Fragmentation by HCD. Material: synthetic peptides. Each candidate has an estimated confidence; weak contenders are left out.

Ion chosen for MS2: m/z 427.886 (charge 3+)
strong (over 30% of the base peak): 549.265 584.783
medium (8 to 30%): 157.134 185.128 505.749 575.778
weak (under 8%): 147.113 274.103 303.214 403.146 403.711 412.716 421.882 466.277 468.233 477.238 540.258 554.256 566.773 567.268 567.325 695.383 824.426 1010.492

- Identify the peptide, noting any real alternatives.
  IASGEEQTYRK (near certain, 99%)

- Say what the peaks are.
  y9^2 = 549.265; y10^2 = 584.783; y10-H2O^2 = 575.778; a2 = 157.134; b2 = 185.128; y8^2 = 505.749; y9-H2O^2 = 540.258; y4 = 567.325; y5 = 695.383; p-H2O^3 = 421.882; y6 = 824.426; y7^2 = 477.238; y6^2 = 412.716; y3 = 466.277; int(SGE) = 274.103; y6-H2O^2 = 403.711; y8 = 1010.492; y7-H2O^2 = 468.233; y2 = 303.214; int(SGEE) = 403.146; y1 = 147.113

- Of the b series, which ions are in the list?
  b2.

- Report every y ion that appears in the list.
  y1, y2, y3, y4, y5, y6, y7, y8, y9 and y10.

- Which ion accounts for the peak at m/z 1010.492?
  The m/z 1010.492 peak is y8, meaning the last 8 residues (GEEQTYRK), charge 1+.